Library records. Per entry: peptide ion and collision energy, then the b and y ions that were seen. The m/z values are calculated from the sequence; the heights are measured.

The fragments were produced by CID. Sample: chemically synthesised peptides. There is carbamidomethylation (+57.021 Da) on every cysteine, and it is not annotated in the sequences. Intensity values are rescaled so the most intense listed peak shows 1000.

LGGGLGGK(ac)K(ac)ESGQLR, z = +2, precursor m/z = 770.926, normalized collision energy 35
(1143.612;1000) [y10]
(859.463;830) [y7]
(560.315;590) [y5]
(689.358;590) [y6]
(1086.590;470) [y9]
(685.873;440) [y13(2+)]
(473.283;290) [y4]
(981.536;200) [b10]
(1029.569;200) [y8]
(682.388;180) [b8]
(714.384;180) [y14(2+)]
(657.362;170) [y12(2+)]
(852.494;170) [b9]
(1366.733;140) [b14]
(398.240;120) [b5]
(572.309;120) [y10(2+)]
(426.751;110) [b9(2+)]
(628.852;110) [y11(2+)]
(1068.568;100) [b11]
(288.203;90) [y2]
(1253.648;90) [b13]
(285.156;80) [b4]
(455.261;70) [b6]
(416.262;60) [y3]
(341.698;40) [b8(2+)]
(1125.590;40) [b12]
(512.283;30) [b7]
(1256.696;30) [y11]
(515.288;20) [y8(2+)]
(543.799;20) [y9(2+)]
(563.299;20) [b12(2+)]
(1370.739;20) [y13]

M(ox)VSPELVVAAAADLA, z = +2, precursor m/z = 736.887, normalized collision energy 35
(701.383;1000) [y8]
(772.391;886) [b7]
(871.459;409) [b8]
(1013.534;341) [b10]
(602.314;318) [y7]
(942.496;273) [b9]
(1084.571;250) [b11]
(673.323;227) [b6]
(460.240;159) [y5]
(531.277;136) [y6]
(800.451;136) [y9]
(389.203;114) [y4]
(1139.631;68) [y12]
(334.143;45) [b3]
(560.238;45) [b5]
(913.535;45) [y10]
(247.111;23) [b2]
(318.166;23) [y3]

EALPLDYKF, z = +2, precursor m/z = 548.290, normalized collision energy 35
(391.708;1000) [y6(2+)]
(782.408;700) [y6]
(457.245;250) [y3]
(572.271;170) [y4]
(448.250;140) [y7(2+)]
(294.181;120) [y2]
(314.171;80) [b3]
(166.086;60) [y1]
(201.087;60) [b2]
(685.356;50) [y5]
(895.492;50) [y7]
(802.398;40) [b7]
(639.335;30) [b6]
(930.493;30) [b8]
(465.750;10) [b8(2+)]